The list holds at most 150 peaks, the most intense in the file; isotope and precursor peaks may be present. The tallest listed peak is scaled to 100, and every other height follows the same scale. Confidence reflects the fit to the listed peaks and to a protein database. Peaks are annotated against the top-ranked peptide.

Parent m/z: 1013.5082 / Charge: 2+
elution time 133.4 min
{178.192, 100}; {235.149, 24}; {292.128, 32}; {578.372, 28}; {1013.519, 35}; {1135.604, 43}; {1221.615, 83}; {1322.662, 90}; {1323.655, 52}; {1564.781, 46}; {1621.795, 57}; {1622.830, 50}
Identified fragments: 1221.615 (y11) | 1322.662 (y12) | 1564.781 (y14) | 1621.795 (y15) | 292.128 (b3) | 1323.655 (y12 13C)
Sequence: SGFLGELTSSEVATEVPFR [90%]
Mods: none | Monoisotopic mass: 2025.0055 Da | Mass error: -1.8 ppm | Explained intensity: 56% | Cleavages seen: 5 of 18 | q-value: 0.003 | From protein: S-arrestin (SAG, P10523) | Protein positions: 340-358

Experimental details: Taxon: Homo sapiens. RPE pellets freeze/thawed, differential centrifugation to organelle-enriched fraction; surfactant cocktail extraction, precipitation, on-pellet tryptic digestion; nano-LC (65 cm C18, 180 min) Orbitrap Fusion Lumos DDA, HCD, 240k MS1 (IonStar label-free). Experimental condition: material: retinal pigment epithelium, organelle-enriched fraction; clinical group: no AMD (Minnesota Grading System stage 1). Proteins were digested with trypsin. Mass spectrometer: Orbitrap Fusion Lumos.